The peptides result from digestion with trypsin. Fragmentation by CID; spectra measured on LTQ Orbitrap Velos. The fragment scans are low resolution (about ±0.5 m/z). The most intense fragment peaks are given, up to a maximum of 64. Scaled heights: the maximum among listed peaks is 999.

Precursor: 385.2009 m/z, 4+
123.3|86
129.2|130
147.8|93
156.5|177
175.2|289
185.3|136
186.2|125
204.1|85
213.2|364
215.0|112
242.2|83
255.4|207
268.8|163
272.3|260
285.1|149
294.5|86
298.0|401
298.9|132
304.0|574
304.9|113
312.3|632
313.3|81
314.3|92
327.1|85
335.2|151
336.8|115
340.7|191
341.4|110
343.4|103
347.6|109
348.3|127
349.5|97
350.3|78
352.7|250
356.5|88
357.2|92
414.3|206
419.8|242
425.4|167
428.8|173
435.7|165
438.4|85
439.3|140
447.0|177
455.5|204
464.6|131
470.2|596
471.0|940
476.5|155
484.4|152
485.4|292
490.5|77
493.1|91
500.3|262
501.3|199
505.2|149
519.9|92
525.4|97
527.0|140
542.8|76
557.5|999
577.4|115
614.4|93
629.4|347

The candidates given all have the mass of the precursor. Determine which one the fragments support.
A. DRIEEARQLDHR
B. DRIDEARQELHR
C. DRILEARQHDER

Candidate B. Matching b and y ions: 9 for A, 19 for B and 11 for C.

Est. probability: 99%
Labelled peaks: y1 at 175.2, y3^2 at 213.2, y7^3 at 304.0, y2 at 312.3, y6^2 or b7-H2O^2 at 419.8, y3 at 425.4, b7^2 at 428.8, b8^2 at 493.1, b4 at 500.3, y8^2 at 519.9, b9^2 at 557.5, y9^2 at 577.4, b5 at 629.4